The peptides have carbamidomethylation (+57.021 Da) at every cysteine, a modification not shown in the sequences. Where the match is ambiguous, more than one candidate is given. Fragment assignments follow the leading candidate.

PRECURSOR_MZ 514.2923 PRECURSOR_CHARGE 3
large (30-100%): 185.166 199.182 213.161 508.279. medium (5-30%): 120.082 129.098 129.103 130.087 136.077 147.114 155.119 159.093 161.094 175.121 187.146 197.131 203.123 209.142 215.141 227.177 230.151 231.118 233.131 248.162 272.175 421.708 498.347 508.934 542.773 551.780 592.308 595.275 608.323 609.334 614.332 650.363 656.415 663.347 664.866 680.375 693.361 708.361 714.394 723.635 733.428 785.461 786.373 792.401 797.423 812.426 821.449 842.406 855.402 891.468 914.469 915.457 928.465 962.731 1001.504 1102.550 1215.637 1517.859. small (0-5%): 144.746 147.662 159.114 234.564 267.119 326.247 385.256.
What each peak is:
y1 +K: 147.114
y2 +T: 248.162
y4 +PY: 508.279
y6 +YD: 786.373
y7 +K: 914.469
y8 +S: 1001.504
y9 +T: 1102.550
y9 2+: 551.780
y10 +I: 1215.637
y10 2+: 608.323
y11 2+ +I: 664.866
y12 2+ +V: 714.394
b2 +LV: 213.161
b3 +I: 326.247
y1-H2O: 129.103
y1-NH3: 130.087
y2-H2O: 230.151
y9-H2O 2+: 542.773
a2: 185.166
internal IT-CO: 187.146
internal IT-H2O: 197.131
internal II-CO: 199.182
internal IT: 215.141
internal II: 227.177
Imm-Y: 136.077
Assignment: LVIITSKYDPYTK (0.99)
Elemental formula: C73H117N15O21
Monoisotopic mass: 1539.8548 Da
Share of listed intensity explained: 57%
From protein: Protein 4.1 homolog isoform X1 (LOC113494423, A0A7E5VJS5)
Location: 1901-1913
Organism: Trichoplusia ni
Observed mass: 1539.855 Da
Residues whose order the peaks leave open: Y8-D9, P10-Y11

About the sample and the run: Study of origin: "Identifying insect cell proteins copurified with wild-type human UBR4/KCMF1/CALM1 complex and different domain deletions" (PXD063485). The specimen is from Trichoplusia ni. Sample conditions: strain: High Five cells; material: purified recombinant human UBR4/KCMF1/CALM1 complex with copurified insect proteins; extract: HisTrap affinity and size-exclusion purification. Cleaved with trypsin. How were the spectra acquired? On Orbitrap Exploris 480, using HCD.